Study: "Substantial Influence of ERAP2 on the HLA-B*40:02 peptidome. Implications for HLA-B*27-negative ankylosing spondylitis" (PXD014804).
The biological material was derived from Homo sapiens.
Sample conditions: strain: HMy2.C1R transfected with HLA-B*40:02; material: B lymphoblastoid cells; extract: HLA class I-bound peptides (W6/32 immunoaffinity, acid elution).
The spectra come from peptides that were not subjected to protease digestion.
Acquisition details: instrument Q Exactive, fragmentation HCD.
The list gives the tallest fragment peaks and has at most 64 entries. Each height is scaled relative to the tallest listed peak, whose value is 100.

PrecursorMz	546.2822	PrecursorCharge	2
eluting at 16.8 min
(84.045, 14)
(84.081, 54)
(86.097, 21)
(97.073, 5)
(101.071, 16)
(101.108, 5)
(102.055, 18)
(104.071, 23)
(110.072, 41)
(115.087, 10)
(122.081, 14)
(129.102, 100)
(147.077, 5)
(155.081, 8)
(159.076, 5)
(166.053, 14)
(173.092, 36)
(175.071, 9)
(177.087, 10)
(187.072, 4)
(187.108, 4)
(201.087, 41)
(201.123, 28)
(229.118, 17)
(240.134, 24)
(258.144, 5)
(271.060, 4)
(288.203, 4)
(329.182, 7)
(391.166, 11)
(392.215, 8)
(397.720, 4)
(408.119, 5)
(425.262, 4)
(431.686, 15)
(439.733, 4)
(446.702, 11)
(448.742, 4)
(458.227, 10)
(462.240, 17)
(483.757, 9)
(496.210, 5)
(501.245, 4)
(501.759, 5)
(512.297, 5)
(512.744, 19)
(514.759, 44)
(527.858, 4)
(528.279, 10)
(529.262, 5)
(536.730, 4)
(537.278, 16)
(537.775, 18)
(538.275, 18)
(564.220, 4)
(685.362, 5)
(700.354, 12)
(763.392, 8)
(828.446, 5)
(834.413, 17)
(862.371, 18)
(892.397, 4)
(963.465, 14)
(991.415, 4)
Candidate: KEAELEKSSA - 0.99
Modifications: none
Elemental formula: C45H78N12O19
Monoisotopic mass: 1090.5506 Da
Bonds covered: 8 of 9
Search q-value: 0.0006
From protein: Hyaluronan mediated motility receptor (HMMR, O75330)
Protein's organism: Homo sapiens
Precursor neutral mass: 1090.550 Da
Order not fixed by the main ion series: L5-E6
Annotation: 84.045 -> immonium E-18; 84.081 -> immonium K-17; 86.097 -> immonium L/I; 101.108 -> a1; 102.055 -> immonium E; 159.076 -> y2-18; 177.087 -> y2; 240.134 -> b2-18; 258.144 -> b2; 329.182 -> b3; 392.215 -> y4; 458.227 -> b4; 501.759 -> b9^2+; 537.278 -> prec-18^2+; 537.775 -> prec-17^2+; 538.275 -> prec-17^2+ isotope; 700.354 -> b6; 763.392 -> y7; 828.446 -> b7; 834.413 -> y8; 963.465 -> y9